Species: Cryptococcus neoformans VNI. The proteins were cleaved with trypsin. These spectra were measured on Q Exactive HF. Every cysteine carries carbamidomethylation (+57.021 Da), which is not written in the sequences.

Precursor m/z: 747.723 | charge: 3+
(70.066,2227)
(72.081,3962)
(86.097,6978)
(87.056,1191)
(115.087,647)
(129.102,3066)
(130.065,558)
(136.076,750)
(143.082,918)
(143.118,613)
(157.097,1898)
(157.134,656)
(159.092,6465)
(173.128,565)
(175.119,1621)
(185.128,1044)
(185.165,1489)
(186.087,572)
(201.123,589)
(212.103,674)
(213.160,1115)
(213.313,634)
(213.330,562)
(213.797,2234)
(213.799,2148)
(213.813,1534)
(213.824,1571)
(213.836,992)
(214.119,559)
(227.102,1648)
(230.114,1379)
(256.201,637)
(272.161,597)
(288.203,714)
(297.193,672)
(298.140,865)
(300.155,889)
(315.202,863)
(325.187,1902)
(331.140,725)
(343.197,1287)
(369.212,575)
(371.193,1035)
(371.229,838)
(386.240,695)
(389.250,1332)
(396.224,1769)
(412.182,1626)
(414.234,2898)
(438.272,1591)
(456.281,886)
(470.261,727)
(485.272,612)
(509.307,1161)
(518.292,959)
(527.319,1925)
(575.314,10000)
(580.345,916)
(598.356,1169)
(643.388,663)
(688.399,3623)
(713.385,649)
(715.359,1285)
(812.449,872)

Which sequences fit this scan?
- AASLALADVPEANSGWLGETIR, 99%

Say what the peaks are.
175.12 (y1), 288.20 (y2), 389.25 (y3), 518.29 (y4), 575.31 (y5), 688.40 (y6), 715.36 (y13^2), 143.08 (b2), 230.11 (b3), 343.20 (b4), 414.23 (b5), 527.32 (b6), 598.36 (b7), 713.39 (b8), 812.45 (b9), 212.10 (b3-H2O), 325.19 (b4-H2O), 396.22 (b5-H2O), 509.31 (b6-H2O), 580.35 (b7-H2O), 115.09 (a2), 315.20 (a4), 386.24 (a5), 157.13 (internal LA-CO), 173.13 (internal SL-CO), 185.13 (internal LA), 186.09 (internal AN), 201.12 (internal SL), 227.10 (internal PE), 272.16 (internal ASL), 298.14 (internal PEA), 300.16 (internal LAD), 331.14 (internal SGW), 371.19 (internal ALAD), 412.18 (internal PEAN), 70.07 (immonium P), 72.08 (immonium V), 86.10 (immonium L/I), 87.06 (immonium N), 159.09 (immonium W)

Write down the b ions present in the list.
b2, b3, b4, b5, b6, b7, b8 and b9.

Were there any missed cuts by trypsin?
Count: 0.